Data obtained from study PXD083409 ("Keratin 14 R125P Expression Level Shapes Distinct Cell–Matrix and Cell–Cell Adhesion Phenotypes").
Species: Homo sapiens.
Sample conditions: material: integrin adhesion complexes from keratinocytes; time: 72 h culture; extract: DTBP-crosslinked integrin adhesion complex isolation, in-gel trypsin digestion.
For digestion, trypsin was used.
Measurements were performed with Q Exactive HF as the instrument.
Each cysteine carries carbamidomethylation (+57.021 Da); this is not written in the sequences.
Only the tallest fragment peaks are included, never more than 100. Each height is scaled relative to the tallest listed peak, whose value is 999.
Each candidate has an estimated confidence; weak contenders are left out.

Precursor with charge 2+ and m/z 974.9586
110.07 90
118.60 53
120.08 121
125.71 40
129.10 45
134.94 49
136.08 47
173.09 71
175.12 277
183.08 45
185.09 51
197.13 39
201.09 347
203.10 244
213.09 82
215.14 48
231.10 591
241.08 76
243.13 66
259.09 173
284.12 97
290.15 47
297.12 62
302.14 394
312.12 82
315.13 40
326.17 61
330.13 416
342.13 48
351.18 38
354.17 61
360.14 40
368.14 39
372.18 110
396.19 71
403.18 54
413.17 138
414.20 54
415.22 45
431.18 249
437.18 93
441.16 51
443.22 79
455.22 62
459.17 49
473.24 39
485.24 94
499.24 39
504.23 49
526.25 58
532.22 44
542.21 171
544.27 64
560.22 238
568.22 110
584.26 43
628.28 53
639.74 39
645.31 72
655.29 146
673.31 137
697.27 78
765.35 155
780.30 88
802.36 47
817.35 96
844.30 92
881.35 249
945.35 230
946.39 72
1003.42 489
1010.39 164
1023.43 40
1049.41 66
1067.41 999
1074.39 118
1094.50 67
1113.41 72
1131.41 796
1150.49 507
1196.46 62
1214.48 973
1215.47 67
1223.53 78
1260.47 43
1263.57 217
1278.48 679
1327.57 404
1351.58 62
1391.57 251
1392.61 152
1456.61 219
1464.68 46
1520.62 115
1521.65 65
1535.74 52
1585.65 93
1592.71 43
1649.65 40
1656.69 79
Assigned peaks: y1 175.12 | b3-H2O 297.12 | b3 315.13 | b4-H2O 396.19 | b4 414.20 | b5 485.24 | y9 1023.43 | y10 1094.50 | y11 1223.53 | y12 1351.58 | y13 1464.68 | y14 1535.74
Sequence: [+27.9949]-QGTVALQEAQDTMQGTSR (outside chance)
Observed mass: 1947.903 Da